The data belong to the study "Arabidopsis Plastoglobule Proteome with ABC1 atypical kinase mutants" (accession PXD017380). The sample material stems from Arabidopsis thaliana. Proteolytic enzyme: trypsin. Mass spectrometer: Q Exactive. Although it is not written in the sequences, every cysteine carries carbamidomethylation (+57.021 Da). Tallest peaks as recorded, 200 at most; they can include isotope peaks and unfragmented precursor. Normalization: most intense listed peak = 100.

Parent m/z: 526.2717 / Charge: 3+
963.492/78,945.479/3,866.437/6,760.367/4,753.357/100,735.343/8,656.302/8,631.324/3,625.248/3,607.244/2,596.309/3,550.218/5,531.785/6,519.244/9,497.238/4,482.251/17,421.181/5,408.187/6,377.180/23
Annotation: 519.244 [y5]; 656.302 [y6]; 753.357 [y7]; 377.180 [y7++]; 866.437 [y8]; 963.492 [y9]; 482.251 [y9++]; 531.785 [y10++]; 735.343 [y7-H2O]; 945.479 [y9-H2O]; 497.238 [b6-H2O]; 596.309 [b7-H2O]; 421.181 [internal PHAD]; 631.324 [internal PIPHAD]
Suggested sequence: EGVTGAVPIPHADEGK (fairly confident, 90%)
PTMs: none | Formula: C68H109N19O24 | Intensity explained: 93% | Backbone bonds with an ion: 6 of 15